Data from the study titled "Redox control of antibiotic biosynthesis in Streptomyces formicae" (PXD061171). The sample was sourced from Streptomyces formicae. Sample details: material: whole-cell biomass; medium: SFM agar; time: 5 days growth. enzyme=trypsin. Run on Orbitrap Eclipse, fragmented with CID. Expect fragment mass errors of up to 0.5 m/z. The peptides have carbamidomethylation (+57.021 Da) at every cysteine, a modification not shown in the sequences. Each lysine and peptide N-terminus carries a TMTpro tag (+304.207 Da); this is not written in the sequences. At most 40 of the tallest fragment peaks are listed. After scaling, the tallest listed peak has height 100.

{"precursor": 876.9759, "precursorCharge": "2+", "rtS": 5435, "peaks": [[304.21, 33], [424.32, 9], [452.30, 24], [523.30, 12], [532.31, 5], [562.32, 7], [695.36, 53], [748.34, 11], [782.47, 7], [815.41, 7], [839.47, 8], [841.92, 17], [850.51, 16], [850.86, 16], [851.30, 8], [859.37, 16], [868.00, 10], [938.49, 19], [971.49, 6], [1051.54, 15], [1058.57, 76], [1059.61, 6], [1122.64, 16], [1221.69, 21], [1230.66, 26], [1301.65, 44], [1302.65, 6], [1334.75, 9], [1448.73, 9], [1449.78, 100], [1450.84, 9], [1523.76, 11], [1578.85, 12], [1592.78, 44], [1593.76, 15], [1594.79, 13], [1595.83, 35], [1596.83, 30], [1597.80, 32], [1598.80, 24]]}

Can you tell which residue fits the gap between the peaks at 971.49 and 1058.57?
The spacing of 87.08 matches serine (S), whose residue mass is 87.03.

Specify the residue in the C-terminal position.
Arginine, written R.

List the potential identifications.
- FAGDSGVLAVLDER (prob. 99%)

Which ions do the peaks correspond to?
y2 304.21
a1 424.32
b1 452.30
b2 523.30
y4 532.31
b3-H2O 562.32
b4 695.36
b5 782.47
y7 815.41
b6 839.47
prec-H2O^2 868.00
b7 938.49
y9 971.49
b8 1051.54
y10 1058.57
y10+i 1059.61
b9 1122.64
b10 1221.69
y12 1230.66
y13 1301.65
y13+i 1302.65
b11 1334.75
b12 1449.78
b12+i 1450.84
b13 1578.85

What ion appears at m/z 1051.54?
The ion b8 gives the peak at m/z 1051.54; it corresponds to the first 8 residues (FAGDSGVL), charge 1+.

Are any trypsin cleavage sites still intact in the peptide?
There are none.

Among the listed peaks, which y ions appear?
y2, y4, y7, y9, y10, y12 and y13.